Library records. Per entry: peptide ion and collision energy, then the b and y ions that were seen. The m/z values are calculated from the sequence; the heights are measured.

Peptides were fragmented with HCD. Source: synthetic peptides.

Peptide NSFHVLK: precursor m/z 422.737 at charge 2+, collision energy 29
147.113	999	y1
202.082	460	b2
248.666	150	y4++
260.197	480	y2
322.200	120	y5++
349.151	110	b3
359.265	549	y3
365.716	589	y6++
486.210	410	b4
496.324	859	y4
585.278	390	b5
643.393	909	y5
698.362	180	b6
730.425	789	y6

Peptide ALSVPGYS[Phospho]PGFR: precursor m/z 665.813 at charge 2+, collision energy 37
175.119	280	y1
185.128	579	b2
272.160	450	b3
322.187	60	y2
476.262	999	y4
480.702	250	y8++
960.398	230	y8

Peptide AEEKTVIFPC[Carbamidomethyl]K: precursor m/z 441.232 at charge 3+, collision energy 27
147.113	40	y1
201.087	130	b2
202.602	70	y3++
276.136	80	y4++
307.143	170	y2
330.130	30	b3
404.196	999	y3
458.225	50	b4
496.784	30	y8++
551.265	559	y4
559.272	90	b5
561.305	60	y9++
625.826	40	y10++
658.341	320	b6
664.349	140	y5
763.417	40	y6
771.425	210	b7
864.465	70	y7

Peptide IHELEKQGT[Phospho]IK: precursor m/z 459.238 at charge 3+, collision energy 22
147.113	221	y1
251.150	604	b2
260.197	314	y2
313.649	116	y5++
377.697	139	y6++
380.193	174	b3
439.740	93	b7++
441.211	105	y3
493.277	81	b4
498.232	198	y4
498.760	174	y8++
558.758	46	b9++
563.281	802	y9++
622.320	383	b5
626.291	105	y5
631.811	999	y10++
750.414	221	b6
754.386	46	y6

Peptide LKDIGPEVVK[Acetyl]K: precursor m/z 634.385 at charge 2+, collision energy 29
147.113	110	y1
242.186	330	b2
317.218	270	y2
357.213	380	b3
416.287	160	y3
470.297	170	b4
515.355	80	y4
527.319	90	b5
577.843	460	y10++
741.451	350	y6
753.414	20	b7
798.472	879	y7
852.483	50	b8
911.556	330	y8
951.551	80	b9
1026.583	999	y9
1121.656	70	b10

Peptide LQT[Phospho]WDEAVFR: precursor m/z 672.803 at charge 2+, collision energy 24
175.119	150	y1
242.150	999	b2
322.187	270	y2
421.256	160	y3
423.164	320	b3
492.293	220	y4
616.261	410	y9++
621.336	230	y5
724.270	120	b5
736.362	849	y6
922.442	779	y7
1103.456	839	y8